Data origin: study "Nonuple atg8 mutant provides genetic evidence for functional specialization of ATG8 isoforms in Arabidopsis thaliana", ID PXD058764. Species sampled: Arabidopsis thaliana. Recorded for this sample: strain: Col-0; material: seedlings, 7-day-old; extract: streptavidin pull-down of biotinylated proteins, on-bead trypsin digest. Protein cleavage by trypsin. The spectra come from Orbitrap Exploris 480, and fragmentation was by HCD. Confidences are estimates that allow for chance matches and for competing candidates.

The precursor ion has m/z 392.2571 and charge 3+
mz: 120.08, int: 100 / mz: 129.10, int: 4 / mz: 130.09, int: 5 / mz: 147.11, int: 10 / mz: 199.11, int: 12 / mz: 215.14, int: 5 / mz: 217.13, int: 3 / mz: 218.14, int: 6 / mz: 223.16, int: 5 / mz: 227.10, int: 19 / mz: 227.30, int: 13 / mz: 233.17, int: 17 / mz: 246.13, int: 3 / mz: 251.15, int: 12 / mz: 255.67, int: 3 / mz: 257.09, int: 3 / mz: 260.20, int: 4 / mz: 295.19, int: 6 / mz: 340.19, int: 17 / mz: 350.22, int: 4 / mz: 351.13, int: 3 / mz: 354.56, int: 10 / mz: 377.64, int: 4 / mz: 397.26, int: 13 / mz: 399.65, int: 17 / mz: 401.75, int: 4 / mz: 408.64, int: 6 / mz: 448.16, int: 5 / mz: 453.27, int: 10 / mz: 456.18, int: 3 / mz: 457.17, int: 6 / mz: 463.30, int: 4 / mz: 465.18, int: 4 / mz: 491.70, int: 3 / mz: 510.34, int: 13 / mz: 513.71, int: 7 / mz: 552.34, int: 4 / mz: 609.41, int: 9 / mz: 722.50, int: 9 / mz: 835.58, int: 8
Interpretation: LPEILVIHLK, secure
Molecular formula: C57H99N13O13; Error: +0.8 ppm; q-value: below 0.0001; Measured neutral mass: 1173.749 Da; Order not shown by the fragments: P2-E3
Fragment ions:
147.11  y1+
260.20  y2+
397.26  y3+
510.34  y4+
255.67  y4++
609.41  y5+
722.50  y6+
835.58  y7+
354.56  y9+++
340.19  b3+
453.27  b4+
129.10  y1-H2O+
130.09  y1-NH3+
350.22  int(VIH)
463.30  int(LVIH)
552.34  int(PEILV)